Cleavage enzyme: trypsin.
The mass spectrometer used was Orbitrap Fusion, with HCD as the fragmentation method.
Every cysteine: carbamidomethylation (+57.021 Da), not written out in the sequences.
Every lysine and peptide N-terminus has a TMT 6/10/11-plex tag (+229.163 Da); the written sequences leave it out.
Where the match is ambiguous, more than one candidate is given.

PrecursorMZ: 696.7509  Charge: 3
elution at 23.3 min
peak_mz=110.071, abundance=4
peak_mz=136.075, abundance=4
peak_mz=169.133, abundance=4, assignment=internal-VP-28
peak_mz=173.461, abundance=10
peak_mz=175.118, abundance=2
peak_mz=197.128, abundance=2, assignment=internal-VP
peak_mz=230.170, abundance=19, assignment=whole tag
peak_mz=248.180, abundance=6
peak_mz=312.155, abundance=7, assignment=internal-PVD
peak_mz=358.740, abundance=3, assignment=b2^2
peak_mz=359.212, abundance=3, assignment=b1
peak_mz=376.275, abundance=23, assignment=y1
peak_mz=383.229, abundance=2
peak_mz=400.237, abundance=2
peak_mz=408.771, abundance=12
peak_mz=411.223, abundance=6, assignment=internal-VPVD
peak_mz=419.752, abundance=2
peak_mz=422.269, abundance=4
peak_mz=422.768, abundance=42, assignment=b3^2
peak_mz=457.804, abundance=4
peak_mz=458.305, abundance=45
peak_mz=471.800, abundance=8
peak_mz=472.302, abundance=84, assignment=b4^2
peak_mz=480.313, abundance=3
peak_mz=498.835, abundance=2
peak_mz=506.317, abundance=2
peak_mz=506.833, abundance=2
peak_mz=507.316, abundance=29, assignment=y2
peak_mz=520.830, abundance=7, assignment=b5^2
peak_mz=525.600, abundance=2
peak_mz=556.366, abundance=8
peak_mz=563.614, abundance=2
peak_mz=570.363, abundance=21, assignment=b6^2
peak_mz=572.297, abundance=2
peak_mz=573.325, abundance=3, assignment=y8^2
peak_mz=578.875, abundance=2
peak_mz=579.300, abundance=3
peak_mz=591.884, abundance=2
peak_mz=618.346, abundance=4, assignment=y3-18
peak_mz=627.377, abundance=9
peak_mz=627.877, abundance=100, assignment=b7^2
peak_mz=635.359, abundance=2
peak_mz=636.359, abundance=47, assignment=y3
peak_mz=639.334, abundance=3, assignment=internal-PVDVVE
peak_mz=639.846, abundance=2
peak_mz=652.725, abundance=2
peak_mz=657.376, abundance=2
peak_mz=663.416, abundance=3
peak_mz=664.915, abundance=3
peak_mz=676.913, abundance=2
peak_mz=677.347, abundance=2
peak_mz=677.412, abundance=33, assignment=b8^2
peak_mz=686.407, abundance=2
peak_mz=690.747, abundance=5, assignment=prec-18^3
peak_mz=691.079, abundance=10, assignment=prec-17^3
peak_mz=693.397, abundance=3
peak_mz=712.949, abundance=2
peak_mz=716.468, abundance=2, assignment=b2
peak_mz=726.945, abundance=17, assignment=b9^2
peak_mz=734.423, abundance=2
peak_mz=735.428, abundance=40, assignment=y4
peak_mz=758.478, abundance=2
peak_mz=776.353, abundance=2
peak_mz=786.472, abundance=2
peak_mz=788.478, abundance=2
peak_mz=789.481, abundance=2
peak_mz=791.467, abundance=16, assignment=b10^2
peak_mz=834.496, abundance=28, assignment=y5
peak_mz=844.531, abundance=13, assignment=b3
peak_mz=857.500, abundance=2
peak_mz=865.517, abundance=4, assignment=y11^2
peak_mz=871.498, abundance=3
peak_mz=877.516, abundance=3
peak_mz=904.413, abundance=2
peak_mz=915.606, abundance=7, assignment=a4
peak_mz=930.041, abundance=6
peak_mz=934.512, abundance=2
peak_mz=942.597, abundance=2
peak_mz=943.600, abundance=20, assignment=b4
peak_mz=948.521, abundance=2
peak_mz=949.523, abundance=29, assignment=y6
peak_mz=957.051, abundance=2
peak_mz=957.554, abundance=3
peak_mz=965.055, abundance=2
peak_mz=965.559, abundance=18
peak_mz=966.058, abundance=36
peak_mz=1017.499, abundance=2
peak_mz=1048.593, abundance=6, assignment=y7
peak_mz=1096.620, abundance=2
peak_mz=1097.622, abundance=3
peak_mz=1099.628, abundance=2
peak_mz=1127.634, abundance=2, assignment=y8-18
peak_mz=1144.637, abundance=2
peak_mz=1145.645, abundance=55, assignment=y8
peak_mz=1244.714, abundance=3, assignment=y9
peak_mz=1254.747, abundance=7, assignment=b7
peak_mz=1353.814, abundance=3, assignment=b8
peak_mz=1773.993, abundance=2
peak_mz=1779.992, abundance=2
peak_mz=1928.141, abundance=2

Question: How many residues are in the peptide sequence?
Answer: 12 residues long.

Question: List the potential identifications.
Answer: EKQVPVDVVEMK [99%]

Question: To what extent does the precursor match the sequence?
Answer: Compared with the calculated m/z (696.7496), the error amounts to +1.9 ppm.

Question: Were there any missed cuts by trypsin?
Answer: Total missed: 1 (after K2).

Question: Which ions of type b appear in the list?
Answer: b1, b2, b3, b4, b5, b6, b7, b8, b9 and b10.